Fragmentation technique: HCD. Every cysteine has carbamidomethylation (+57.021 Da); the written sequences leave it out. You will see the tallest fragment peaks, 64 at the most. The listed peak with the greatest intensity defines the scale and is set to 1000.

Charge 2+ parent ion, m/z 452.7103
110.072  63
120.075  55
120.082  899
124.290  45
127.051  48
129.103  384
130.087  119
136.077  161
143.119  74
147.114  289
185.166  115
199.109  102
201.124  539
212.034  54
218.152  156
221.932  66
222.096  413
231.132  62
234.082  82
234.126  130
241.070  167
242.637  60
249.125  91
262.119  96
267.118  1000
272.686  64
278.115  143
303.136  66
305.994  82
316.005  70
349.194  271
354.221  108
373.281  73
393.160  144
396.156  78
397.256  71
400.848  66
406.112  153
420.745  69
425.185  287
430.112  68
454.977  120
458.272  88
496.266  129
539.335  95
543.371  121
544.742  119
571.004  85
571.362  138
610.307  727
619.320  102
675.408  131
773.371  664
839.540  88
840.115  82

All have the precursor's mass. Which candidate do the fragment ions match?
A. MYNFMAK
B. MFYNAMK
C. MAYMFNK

Result: A, MYNFMAK. b and y ions matched to peaks: 6 for A, 3 for B and 2 for C.

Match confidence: near certain
Ions assigned:
Imm-F: 120.082
y1-H2O: 129.103
y1-NH3: 130.087
Imm-Y: 136.077
y1: 147.114
y2-NH3: 201.124
y2: 218.152
int NF-CO: 234.126
int NF: 262.119
a2: 267.118
int YN: 278.115
y3: 349.194
int NFM: 393.160
int YNF: 425.185
y4: 496.266
y5: 610.307
y6: 773.371